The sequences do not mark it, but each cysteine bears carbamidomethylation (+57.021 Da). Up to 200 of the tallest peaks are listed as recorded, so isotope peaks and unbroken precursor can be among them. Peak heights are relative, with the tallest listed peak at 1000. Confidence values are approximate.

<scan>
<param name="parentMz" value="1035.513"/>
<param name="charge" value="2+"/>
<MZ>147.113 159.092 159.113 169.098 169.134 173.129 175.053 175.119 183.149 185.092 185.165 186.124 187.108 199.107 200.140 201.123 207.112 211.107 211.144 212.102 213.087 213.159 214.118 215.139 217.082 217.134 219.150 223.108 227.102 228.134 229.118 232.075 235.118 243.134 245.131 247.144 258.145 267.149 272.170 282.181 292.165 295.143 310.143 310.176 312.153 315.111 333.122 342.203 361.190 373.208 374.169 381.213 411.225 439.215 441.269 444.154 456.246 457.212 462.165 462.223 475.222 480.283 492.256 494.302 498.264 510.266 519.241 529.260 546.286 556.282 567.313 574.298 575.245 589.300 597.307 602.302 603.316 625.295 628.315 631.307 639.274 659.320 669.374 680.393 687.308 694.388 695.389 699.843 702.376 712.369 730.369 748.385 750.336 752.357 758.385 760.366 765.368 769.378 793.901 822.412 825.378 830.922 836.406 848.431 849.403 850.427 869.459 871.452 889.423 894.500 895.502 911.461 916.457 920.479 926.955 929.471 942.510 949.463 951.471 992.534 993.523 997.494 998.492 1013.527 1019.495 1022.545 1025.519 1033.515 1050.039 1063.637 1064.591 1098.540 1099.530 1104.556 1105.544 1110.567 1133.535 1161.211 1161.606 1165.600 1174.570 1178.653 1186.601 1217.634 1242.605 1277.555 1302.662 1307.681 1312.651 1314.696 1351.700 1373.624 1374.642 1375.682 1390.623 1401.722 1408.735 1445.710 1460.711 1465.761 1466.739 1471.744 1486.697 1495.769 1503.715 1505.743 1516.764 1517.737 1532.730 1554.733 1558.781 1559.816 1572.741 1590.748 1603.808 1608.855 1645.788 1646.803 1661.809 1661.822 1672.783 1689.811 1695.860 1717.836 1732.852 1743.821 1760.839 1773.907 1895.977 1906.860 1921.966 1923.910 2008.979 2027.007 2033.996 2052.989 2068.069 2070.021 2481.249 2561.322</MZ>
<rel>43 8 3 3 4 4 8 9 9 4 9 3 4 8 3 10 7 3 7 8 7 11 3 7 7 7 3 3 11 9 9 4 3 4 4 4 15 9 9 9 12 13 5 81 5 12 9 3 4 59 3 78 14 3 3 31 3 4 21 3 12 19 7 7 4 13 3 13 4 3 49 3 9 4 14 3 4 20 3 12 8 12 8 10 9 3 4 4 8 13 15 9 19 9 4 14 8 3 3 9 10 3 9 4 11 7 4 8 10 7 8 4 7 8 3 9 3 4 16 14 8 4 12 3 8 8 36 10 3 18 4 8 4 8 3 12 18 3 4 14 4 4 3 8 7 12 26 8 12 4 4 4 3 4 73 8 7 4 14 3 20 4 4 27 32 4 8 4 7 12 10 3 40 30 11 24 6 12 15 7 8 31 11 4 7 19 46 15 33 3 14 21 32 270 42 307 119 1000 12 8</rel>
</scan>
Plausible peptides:
1. RFVM[Oxidation]YNTVSTLMVMAYK, possible
2. RFVMYNTVSTLM[Oxidation]VMAYK, unlikely
Positional isomers that this scan does not fully resolve.
Species: Nematostella vectensis
Identified fragments, assuming the first:
- precursor, 2070.021
- y2, 310.176
- y3, 381.213
- b15, 1760.839
- y1, 147.113
- y9-18, 1025.519
- y13-17, 1503.715
- b14, 1689.811
- b16, 1923.910
- b15-17, 1743.821
- b12^2, 730.369
- y2-18, 292.165
- y14-18^2, 825.378
- b13, 1558.781
- y13-17^2, 752.357
- b14-18^2, 836.406
- b14-17, 1672.783
- a15, 1732.852
- a14, 1661.822
- b16-17, 1906.860

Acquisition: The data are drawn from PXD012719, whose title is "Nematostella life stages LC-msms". The sample derives from Nematostella vectensis. Proteolysis was carried out with trypsin. Data were collected on Q Exactive. Note that fragments of known charge are reported as if singly charged.